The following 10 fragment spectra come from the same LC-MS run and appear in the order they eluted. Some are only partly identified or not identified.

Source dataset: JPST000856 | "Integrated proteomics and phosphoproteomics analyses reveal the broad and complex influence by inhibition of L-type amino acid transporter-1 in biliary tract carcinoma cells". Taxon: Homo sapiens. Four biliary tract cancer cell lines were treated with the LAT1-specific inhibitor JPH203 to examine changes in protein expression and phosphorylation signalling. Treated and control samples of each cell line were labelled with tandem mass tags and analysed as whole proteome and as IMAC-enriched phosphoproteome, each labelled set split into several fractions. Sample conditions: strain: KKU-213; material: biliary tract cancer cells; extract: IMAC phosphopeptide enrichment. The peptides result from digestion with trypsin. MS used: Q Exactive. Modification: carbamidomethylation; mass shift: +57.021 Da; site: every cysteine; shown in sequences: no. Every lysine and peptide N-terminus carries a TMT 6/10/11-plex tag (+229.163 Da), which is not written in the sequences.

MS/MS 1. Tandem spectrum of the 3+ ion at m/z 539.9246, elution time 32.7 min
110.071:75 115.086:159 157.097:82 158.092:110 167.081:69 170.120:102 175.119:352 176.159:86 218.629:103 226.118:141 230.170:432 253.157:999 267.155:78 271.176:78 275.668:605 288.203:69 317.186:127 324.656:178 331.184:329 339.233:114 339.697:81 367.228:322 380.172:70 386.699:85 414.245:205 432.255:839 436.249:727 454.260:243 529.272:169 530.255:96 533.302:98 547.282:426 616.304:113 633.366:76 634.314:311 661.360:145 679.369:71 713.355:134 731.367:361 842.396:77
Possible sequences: {"HSPQQPS[+79.9663]N[+0.9840]GSLR": 0.85}
Precursor error: +0.5 ppm | Protein match: Tight junction protein 1 (TJP1, Q07157) | Protein's organism: Homo sapiens
Peak annotations: {"y1": 175.119, "y2": 288.203, "y4": 432.255, "y5": 547.282, "b1": 367.228, "b2": 454.260, "b4": 679.369, "y1-NH3": 158.092, "y2-NH3": 271.176, "y4-H2O": 414.245, "y5-H2O": 529.272, "y5-NH3": 530.255, "y6-H3PO4": 616.304, "y7-H3PO4": 713.355, "b2-H2O": 436.249, "b2-H2O++": 218.629, "b3-H2O": 533.302, "b3-H2O++": 267.155, "b4-H2O": 661.360, "b4-H2O++": 331.184, "a1": 339.233, "internal-PQ": 226.118, "Imm-H": 110.071, "intact tag": 230.170}

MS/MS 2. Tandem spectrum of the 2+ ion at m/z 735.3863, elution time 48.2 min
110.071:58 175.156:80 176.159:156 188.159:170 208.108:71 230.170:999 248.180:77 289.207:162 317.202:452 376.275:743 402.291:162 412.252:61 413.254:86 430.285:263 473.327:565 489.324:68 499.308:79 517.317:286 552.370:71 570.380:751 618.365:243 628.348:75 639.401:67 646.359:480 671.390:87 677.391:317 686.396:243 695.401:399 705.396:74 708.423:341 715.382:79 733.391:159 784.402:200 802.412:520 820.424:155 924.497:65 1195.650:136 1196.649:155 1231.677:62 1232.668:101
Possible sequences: {"SLSESS[+79.9663]PPK": 0.99}
Precursor error: +0.0 ppm | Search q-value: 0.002 | Protein match: LIM domain and actin-binding protein 1 (LIMA1, Q9UHB6) | Protein's organism: Homo sapiens | Cleavage: one end was not made by the enzyme
Peak annotations: {"y1": 376.275, "y2": 473.327, "y3": 570.380, "b1": 317.202, "b2": 430.285, "b3": 517.317, "b4": 646.359, "b5": 733.391, "y3-H2O": 552.370, "y4-H3PO4": 639.401, "b3-H2O": 499.308, "b4-H2O": 628.348, "b5-H2O": 715.382, "b6-H3PO4": 802.412, "a1": 289.207, "a2": 402.291, "a3": 489.324, "a4": 618.365, "a5": 705.396, "p-H3PO4++": 686.396, "intact tag": 230.170}

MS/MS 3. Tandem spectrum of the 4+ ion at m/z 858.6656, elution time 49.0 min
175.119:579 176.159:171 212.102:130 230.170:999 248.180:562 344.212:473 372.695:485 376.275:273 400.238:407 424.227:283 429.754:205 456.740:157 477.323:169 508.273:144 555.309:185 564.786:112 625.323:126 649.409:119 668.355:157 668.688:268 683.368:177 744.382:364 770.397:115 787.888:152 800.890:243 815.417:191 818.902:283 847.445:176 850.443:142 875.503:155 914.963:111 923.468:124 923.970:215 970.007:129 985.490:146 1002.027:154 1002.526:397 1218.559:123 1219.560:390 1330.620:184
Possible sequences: {"NPNQSSQVMDPPTARPTEPES[+79.9663]PKNDR via the M+1 peak": 0.80}
Peak annotations: {"y1": 175.119, "y5++": 429.754, "b1": 344.212, "b3": 555.309, "b4": 683.368, "b5": 770.397, "b7": 985.490, "b10": 1330.620, "y16-H3PO4++": 1002.027, "intact tag": 230.170, "y16-H3PO4++ 13C": 1002.526}

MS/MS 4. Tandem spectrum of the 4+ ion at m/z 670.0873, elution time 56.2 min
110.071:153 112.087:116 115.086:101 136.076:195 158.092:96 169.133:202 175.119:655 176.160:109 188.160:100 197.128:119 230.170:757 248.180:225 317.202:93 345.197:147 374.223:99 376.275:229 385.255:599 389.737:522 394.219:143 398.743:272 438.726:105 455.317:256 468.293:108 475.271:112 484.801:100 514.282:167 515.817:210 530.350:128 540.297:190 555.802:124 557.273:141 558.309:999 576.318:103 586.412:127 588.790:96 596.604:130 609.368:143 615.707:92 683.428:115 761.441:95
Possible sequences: {"SGTTPKPVINS[+79.9663]T[+79.9663]PGRT[+79.9663]PLR": 0.60, "SGTT[+79.9663]PKPVINST[+79.9663]PGRT[+79.9663]PLR": 0.25, "SGTT[+79.9663]PKPVINS[+79.9663]TPGRT[+79.9663]PLR": 0.05}
Protein match: Cell division cycle 5-like protein (CDC5L, Q99459) | Protein's organism: Homo sapiens
Peak annotations for the leading candidate: {"y1": 175.119, "y3": 385.255, "y7++": 438.726, "b1": 317.202, "b2": 374.223, "b3": 475.271, "b4": 576.318, "b6++": 515.817, "y1-NH3": 158.092, "y4-H3PO4": 468.293, "y7-H3PO4++": 389.737, "b4-H2O": 558.309, "internal-PV-CO": 169.133, "internal-PV": 197.128, "internal-PK": 455.317, "Imm-R-NH3": 112.087, "intact tag": 230.170}

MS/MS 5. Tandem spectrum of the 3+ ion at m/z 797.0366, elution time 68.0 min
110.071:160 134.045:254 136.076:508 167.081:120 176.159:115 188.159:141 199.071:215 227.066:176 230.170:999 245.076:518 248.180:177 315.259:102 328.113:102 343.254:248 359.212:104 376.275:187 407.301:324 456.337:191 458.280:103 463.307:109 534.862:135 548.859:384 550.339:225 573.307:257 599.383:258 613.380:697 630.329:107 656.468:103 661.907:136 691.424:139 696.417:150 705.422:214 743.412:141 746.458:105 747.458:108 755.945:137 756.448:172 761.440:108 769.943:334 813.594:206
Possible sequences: {"LLKPGEEPSEY[+79.9663]TDEED": 0.55, "LLKPGEEPSEYT[+79.9663]DEED": 0.40}
Protein match: Membrane-associated progesterone receptor component 2 (PGRMC2, O15173) | Protein's organism: Homo sapiens
Peak annotations for the leading candidate: {"y1": 134.045, "b1": 343.254, "b2": 456.337, "b3": 813.594, "b3++": 407.301, "b6++": 548.859, "b7++": 613.380, "b8++": 661.907, "b9++": 705.422, "b10++": 769.943, "y2-H2O": 245.076, "b9-H2O++": 696.417, "a1": 315.259, "Imm-Y": 136.076, "intact tag": 230.170}

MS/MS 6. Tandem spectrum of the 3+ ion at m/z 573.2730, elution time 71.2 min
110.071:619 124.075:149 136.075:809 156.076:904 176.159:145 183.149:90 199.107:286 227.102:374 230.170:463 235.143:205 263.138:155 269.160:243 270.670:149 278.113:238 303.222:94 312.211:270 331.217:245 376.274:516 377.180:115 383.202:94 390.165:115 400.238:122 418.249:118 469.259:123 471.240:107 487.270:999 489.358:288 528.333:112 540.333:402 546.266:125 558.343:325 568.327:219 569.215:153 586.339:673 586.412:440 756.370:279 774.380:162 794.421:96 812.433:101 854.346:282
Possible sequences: {"TSS[+79.9663]VPEYVYNLH": 0.90}
Precursor error: +0.5 ppm | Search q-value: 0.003 | Protein match: Plakophilin-2 (PKP2, Q99959) | Protein's organism: Homo sapiens | Cleavage: one end was not made by the enzyme
Peak annotations: {"y1": 156.076, "y2": 269.160, "y3": 383.202, "y4": 546.266, "b1": 331.217, "b2": 418.249, "b2-H2O": 400.238, "b3-H3PO4": 487.270, "b4-H3PO4": 586.339, "b6-H3PO4": 812.433, "a1": 303.222, "internal-PE-CO": 199.107, "internal-PE": 227.102, "internal-YV-CO": 235.143, "internal-YV": 263.138, "internal-YN": 278.113, "internal-VYN": 377.180, "internal-PEY": 390.165, "Imm-H": 110.071, "Imm-Y": 136.075, "intact tag": 230.170}

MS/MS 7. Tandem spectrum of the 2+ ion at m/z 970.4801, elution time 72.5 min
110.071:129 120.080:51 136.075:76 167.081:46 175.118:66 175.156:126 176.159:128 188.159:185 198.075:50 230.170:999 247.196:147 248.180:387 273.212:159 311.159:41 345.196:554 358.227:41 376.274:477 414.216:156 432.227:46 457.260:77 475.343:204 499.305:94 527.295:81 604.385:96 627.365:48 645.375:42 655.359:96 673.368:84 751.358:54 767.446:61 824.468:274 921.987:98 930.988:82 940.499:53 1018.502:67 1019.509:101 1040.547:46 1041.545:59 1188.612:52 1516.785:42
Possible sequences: {"N[+0.9840]SIQFT[+79.9663]DGYEVK": 0.85}
Precursor error: +3.9 ppm | Protein match: Ribosomal protein S6 kinase alpha-3 (RPS6KA3, P51812) | Protein's organism: Homo sapiens
Peak annotations: {"y1": 376.274, "y2": 475.343, "y3": 604.385, "y4": 767.446, "y5": 824.468, "b1": 345.196, "b2": 432.227, "b4": 673.368, "b2-H2O": 414.216, "b3-H2O": 527.295, "b4-H2O": 655.359, "b7-H3PO4": 1018.502, "a4": 645.375, "Imm-F": 120.080, "Imm-Y": 136.075, "intact tag": 230.170}

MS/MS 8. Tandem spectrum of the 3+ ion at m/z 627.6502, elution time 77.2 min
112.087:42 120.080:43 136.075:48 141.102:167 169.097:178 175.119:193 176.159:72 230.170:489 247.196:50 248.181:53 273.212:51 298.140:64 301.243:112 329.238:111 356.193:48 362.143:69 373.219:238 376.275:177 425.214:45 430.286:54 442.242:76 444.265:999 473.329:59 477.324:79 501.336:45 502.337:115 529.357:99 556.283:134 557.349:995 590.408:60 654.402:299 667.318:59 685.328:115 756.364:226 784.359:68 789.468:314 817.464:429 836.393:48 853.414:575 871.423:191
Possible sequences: {"VDLPYIPAENS[+79.9663]PTR": 0.99}
Precursor error: +0.2 ppm | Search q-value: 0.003 | Protein match: ATP-dependent RNA helicase DDX42 (DDX42, Q86XP3) | Protein's organism: Homo sapiens | Cleavage: one end was not made by the enzyme
Peak annotations: {"y1": 175.119, "y3": 373.219, "b1": 329.238, "b2": 444.265, "b3": 557.349, "b4": 654.402, "b5": 817.464, "y3-NH3": 356.193, "y4-H3PO4": 442.242, "y5-H3PO4": 556.283, "y6-H3PO4": 685.328, "y7-H3PO4": 756.364, "y8-H3PO4": 853.414, "a1": 301.243, "a3": 529.357, "a5": 789.468, "internal-PA-CO": 141.102, "internal-PA": 169.097, "internal-PAE": 298.140, "Imm-R-NH3": 112.087, "Imm-Y": 136.075, "intact tag": 230.170}

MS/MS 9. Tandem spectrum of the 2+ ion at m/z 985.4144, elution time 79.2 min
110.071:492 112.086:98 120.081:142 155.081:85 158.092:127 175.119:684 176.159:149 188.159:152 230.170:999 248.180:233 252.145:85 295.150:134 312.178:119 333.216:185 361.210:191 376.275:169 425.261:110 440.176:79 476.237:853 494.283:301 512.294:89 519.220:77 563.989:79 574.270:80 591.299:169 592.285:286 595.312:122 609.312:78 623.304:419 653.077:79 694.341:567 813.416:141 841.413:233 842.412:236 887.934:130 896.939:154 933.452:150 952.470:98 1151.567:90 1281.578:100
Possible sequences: {"MDFAFPGS[+79.9663]T[+79.9663]NSLHR via the M+1 peak": 0.75, "MDFAFPGS[+79.9663]TNS[+79.9663]LHR via the M+1 peak": 0.10, "MDFAFPGS[+79.9663]T[+79.9663]N[+0.9840]SLHR": 0.05}
Protein match: Integrin beta-4 (ITGB4, P16144) | Protein's organism: Homo sapiens
Peak annotations for the leading candidate: {"y1": 175.119, "y2": 312.178, "y3": 425.261, "y4": 512.294, "b1": 361.210, "b2": 476.237, "b3": 623.304, "b4": 694.341, "b5": 841.413, "y1-NH3": 158.092, "y2-NH3": 295.150, "y4-H2O": 494.283, "y5-NH3": 609.312, "a1": 333.216, "a3": 595.312, "a5": 813.416, "internal-PG": 155.081, "Imm-H": 110.071, "Imm-R-NH3": 112.086, "Imm-F": 120.081, "intact tag": 230.170, "b5 13C": 842.412}

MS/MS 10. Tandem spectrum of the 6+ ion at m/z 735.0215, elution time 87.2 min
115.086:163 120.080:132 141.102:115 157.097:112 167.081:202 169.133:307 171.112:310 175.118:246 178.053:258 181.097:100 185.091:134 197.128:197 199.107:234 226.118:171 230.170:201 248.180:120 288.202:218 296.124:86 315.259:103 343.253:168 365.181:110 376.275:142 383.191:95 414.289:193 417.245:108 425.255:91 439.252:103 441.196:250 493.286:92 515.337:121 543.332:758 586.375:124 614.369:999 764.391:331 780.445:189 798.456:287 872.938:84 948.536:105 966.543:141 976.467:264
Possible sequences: {"LAEAPSPAPT[+79.9663]PSPTPVEDLGPQTSTSPGRLS[+79.9663]PDFAEELR via the M+1 peak": 0.15, "LAEAPSPAPTPS[+79.9663]PTPVEDLGPQTSTSPGRLS[+79.9663]PDFAEELR via the M+1 peak": 0.10, "LAEAPSPAPTPSPT[+79.9663]PVEDLGPQTSTSPGRLS[+79.9663]PDFAEELR via the M+1 peak": 0.05, "LAEAPSPAPTPSPTPVEDLGPQTSTS[+79.9663]PGRLS[+79.9663]PDFAEELR via the M+1 peak": 0.05}
Peak annotations for the leading candidate: {"y1": 175.118, "y2": 288.202, "y3": 417.245, "y6": 764.391, "y8": 976.467, "b1": 343.253, "b2": 414.289, "b3": 543.332, "b4": 614.369, "b6": 798.456, "b8": 966.543, "b6-H2O": 780.445, "b8-H2O": 948.536, "a1": 315.259, "a3": 515.337, "a4": 586.375, "internal-PS-CO": 157.097, "internal-PS-H2O": 167.081, "internal-PV-CO": 169.133, "internal-LG": 171.112, "internal-PT-H2O": 181.097, "internal-PS": 185.091, "internal-PV": 197.128, "internal-PT": 199.107, "internal-PQ": 226.118, "internal-PSPT": 383.191, "internal-PVED": 441.196, "Imm-F": 120.080, "intact tag": 230.170}